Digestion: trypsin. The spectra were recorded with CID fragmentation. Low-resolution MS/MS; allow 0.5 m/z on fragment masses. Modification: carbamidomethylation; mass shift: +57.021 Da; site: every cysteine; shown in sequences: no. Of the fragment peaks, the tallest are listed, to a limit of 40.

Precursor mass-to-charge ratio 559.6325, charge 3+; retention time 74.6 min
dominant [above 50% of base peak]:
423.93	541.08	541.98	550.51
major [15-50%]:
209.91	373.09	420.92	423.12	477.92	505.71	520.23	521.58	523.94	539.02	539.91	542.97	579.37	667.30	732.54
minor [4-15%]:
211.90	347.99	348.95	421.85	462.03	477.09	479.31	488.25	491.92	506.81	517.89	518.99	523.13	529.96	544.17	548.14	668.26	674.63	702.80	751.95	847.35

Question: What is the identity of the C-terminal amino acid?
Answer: R, arginine.

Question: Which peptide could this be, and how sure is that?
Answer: KEIFTPMYFFVVR (near certain)

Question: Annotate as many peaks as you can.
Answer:
- y3, 373.09
- b7²⁺, 423.93
- b8²⁺, 505.71
- y4, 520.23
- y8²⁺, 529.96
- b9²⁺, 579.37
- y5, 667.30
- y5+i, 668.26
- b11²⁺, 702.80
- b12²⁺, 751.95
- b7, 847.35

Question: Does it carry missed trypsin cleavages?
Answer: 1 in total, after K1.

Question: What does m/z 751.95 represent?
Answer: For m/z 751.95, the assignment is b12²⁺: the first 12 residues (KEIFTPMYFFVV), charge 2+.

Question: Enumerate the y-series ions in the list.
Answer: y3, y4, y5 and y8.

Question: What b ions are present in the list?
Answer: b7, b8, b9, b11 and b12.